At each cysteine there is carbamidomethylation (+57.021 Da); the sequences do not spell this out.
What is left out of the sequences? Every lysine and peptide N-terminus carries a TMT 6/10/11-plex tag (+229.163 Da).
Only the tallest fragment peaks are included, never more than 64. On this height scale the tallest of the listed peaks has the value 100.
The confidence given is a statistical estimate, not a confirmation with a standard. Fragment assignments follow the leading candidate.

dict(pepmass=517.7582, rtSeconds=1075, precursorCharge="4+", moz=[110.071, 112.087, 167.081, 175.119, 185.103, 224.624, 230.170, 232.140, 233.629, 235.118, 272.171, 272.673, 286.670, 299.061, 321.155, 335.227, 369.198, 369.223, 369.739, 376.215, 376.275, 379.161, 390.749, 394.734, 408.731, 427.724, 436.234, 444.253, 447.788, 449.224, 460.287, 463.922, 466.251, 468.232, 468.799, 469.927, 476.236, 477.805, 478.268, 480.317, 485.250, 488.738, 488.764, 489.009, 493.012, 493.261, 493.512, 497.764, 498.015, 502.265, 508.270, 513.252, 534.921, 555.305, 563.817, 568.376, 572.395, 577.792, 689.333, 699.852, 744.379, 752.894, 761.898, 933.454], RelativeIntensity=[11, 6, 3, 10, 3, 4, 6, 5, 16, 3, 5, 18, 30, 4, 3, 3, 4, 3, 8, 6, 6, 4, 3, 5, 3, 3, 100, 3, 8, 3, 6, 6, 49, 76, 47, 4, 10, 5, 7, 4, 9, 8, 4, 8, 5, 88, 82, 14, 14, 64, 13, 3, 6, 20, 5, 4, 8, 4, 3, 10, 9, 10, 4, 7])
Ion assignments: 175.119 = y1, 232.140 = y2, 369.198 = y3, 185.103 = y3^2+, 466.251 = y4, 233.629 = y4^2+, 286.670 = b3^2+, 408.731 = b5^2+, 563.817 = b8^2+, 376.215 = b8^3+, 534.921 = b12^3+, 449.224 = y4-NH3, 577.792 = y11-H3PO4^2+, 699.852 = y13-H3PO4^2+, 555.305 = b3-NH3, 752.894 = b12-H3PO4^2+, 493.261 = parent-H3PO4^4+, 513.252 = parent-H2O^4+, 110.071 = immonium H, 112.087 = immonium R-NH3, 230.170 = tag ion, 493.512 = parent-H3PO4^4+ isotope
Hits: {"RGEPFGPRPPS[Phospho]DPHGR": 0.99}
Modified residues: phosphorylation on S11
Elemental formula: C84[13C]4H136N28[15N]O27P
Calculated mass: 2067.0003 Da
Precursor mass error: +1.7 ppm
Explained intensity: 42%
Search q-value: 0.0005
Protein match: Transport and Golgi organization protein 1 homolog (mia3, F1R5N2)
Measured neutral mass: 2067.004 Da
Order taken from the database: R1-E3, P4-F5, G6-R8, P9-D12

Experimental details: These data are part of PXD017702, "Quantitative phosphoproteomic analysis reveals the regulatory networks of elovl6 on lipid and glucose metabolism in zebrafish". Origin (species): Danio rerio. Conditions of this sample: material: liver; extract: IMAC phosphopeptide enrichment; tmt mix: wild type and elovl6 knockout livers. Cleaved with trypsin. The instrument in this experiment was Q Exactive Plus; ions were fragmented by HCD.